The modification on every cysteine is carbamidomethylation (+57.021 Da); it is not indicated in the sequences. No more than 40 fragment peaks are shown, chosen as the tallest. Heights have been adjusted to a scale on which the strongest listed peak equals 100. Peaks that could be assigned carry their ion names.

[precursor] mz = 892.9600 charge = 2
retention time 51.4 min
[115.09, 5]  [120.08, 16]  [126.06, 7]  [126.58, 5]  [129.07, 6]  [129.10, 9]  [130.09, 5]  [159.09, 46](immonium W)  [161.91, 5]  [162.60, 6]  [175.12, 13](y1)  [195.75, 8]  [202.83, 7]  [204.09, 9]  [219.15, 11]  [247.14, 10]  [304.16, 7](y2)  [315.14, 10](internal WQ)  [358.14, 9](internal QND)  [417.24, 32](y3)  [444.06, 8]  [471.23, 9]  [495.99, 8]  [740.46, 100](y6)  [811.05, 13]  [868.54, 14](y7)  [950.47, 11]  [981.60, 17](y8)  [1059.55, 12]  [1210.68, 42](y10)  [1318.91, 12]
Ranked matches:
1) EMWQNDLQPLLIER, probable, 90%
Modifications: none; Chemical formula: C79H125N21O24S; Monoisotopic mass: 1783.8927 Da; Bonds covered: 7 of 13; Protein match: Glutaminyl-peptide cyclotransferase (QPCT, Q16769); Residues: 64-77; Residues the ladder does not order: E1-Q4, N5-D6, P9-L11

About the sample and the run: organism=Homo sapiens. Precursor fragmentation: HCD.